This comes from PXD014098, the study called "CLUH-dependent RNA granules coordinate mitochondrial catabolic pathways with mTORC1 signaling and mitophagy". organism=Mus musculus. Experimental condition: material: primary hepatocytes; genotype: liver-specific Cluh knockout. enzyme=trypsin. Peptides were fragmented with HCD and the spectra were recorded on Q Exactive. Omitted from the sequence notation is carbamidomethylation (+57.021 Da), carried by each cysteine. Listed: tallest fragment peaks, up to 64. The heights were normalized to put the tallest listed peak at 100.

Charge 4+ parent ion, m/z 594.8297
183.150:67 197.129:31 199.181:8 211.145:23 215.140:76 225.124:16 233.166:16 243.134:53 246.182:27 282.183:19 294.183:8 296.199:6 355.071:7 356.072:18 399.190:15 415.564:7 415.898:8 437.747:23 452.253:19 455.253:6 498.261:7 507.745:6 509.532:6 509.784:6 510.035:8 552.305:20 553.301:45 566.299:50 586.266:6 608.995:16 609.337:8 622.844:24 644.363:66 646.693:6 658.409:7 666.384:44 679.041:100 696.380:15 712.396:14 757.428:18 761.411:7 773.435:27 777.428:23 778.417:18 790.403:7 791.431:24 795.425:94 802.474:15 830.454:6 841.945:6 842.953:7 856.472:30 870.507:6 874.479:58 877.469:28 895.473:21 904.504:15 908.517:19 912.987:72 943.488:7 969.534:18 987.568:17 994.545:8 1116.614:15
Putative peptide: ELVPIAAQLDREHLFPTAQ(deam)VK
Conf.: probable
Mods: deamidation on Q19
Precursor error: +2.0 ppm
Taxon: Mus musculus
Annotation:
215.140,a2
225.124,b2-H2O
243.134,b2
246.182,y2
282.183,internal PIA
399.190,internal PTAQ(deam)
498.261,internal PTAQ(deam)V
509.532,y18^4
509.784,y18^4 M+1
510.035,y18^4 M+2
608.995,y16^3
644.363,y6
646.693,y17^3
679.041,y18^3
791.431,y7
841.945,y14^2
877.469,y15^2
912.987,y16^2
969.534,y17^2